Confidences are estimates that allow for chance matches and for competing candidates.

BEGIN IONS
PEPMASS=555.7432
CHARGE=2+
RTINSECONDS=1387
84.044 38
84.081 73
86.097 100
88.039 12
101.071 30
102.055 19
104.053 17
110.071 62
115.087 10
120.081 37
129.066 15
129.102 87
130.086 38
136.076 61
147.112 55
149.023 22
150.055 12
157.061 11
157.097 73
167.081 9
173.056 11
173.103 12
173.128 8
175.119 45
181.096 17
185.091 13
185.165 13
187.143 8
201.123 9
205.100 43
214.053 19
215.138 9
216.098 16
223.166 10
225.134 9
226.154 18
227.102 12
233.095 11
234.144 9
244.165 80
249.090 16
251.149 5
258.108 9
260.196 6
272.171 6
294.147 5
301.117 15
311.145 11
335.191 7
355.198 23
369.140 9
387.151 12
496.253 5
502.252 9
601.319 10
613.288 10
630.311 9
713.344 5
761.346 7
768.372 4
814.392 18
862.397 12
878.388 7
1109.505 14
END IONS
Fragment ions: [(147.112, "y1"), (244.165, "y2"), (502.252, "y4"), (630.311, "y5"), (761.346, "y6"), (862.397, "y7"), (249.090, "b2"), (129.102, "y1-H2O"), (130.086, "y1-NH3"), (226.154, "y2-H2O"), (355.198, "y3-H2O"), (613.288, "y5-NH3"), (185.091, "b2-CH4SO"), (84.044, "immonium E-H2O"), (84.081, "immonium K-NH3"), (101.071, "immonium Q"), (102.055, "immonium E"), (104.053, "immonium M")]
Best match: TM[Oxidation]TMQEEPK
Reliability: highly likely, 95%
Modifications: oxidation on M2; Mass error: -1.3 ppm; From protein: Glutamine synthetase (G4V9E4); Residues: 46-54; Organism: Schistosoma mansoni; Observed mass: 1109.472 Da; Stretches of unproven order: T1-M2

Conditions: Organism of origin: Schistosoma mansoni. Conditions of this sample: material: male head; time: adult, 45 days after mouse infection; sex: male. The peptides come from proteins digested with trypsin.